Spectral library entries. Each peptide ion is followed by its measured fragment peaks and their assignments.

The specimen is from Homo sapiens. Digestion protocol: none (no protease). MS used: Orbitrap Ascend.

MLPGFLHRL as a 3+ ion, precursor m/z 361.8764
120.081 (16) = imm F
123.081 (2)
124.112 (2)
127.087 (6) = PG-CO internal
130.065 (2)
132.102 (2) = y1
133.086 (6)
135.035 (3)
136.076 (4)
137.096 (2)
155.082 (11) = PG internal
166.087 (2)
169.134 (3)
172.116 (31)
177.103 (4)
183.102 (2)
193.109 (3)
195.102 (2)
217.137 (55) = a2
219.135 (4)
221.103 (2)
233.165 (3)
243.159 (5)
244.213 (11)
245.132 (4) = b2
251.201 (3)
263.128 (3)
269.677 (4) = y4(2+)
277.141 (4)
288.203 (5) = y2
302.151 (12) = PGF internal
302.269 (5)
309.116 (2)
312.178 (4)
315.179 (2)
327.125 (3)
343.187 (2)
343.211 (2) = y5(2+)
344.016 (2)
344.119 (3)
344.154 (2)
344.183 (18)
354.700 (2)
387.240 (2)
404.781 (2)
408.236 (3) = y3-NH3
411.243 (2)
425.262 (27) = y3
461.823 (4)
462.324 (8)
538.346 (26) = y4
572.330 (5)
611.342 (3)
629.352 (12)
636.438 (2)
653.284 (3)
685.415 (30) = y5
722.503 (12)
725.408 (4) = y6-NH3
726.408 (22)
742.436 (100) = y6
809.554 (7)
837.553 (11)
839.489 (48) = y7
Confidence: 99%

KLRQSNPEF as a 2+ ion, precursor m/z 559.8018
110.071 (4)
119.049 (2)
120.081 (2) = imm F
129.102 (3)
136.076 (23)
159.113 (5)
165.055 (8)
182.081 (16)
199.108 (2)
223.108 (3)
227.103 (7)
244.141 (2)
281.150 (6)
362.194 (3)
378.704 (2)
389.217 (2)
392.182 (9) = y3
403.217 (3)
404.229 (3) = b7-NH3(2+)
412.741 (5) = b7(2+)
437.726 (4)
440.236 (2)
446.202 (2)
451.232 (2)
454.752 (2)
468.258 (2) = b8-H2O(2+)
468.750 (5) = b8-NH3(2+)
497.170 (2)
501.278 (3)
506.181 (3)
515.234 (2)
570.301 (2)
588.311 (2)
605.337 (3)
687.379 (2)
710.395 (9) = b6-NH3
723.380 (4)
727.422 (23) = b6
738.378 (2)
751.374 (13)
756.403 (3)
787.290 (3)
792.401 (6)
802.385 (4)
805.300 (4)
810.408 (8)
820.398 (21)
838.406 (27)
891.469 (35)
893.310 (5)
893.479 (2)
909.477 (74)
916.378 (3)
919.461 (22)
925.522 (13) = a8
937.476 (43)
953.517 (40) = b8
971.529 (4)
980.515 (3)
990.503 (5) = y8
1028.364 (7)
1072.552 (3)
1100.552 (15)
1118.560 (100)
Confidence: 95%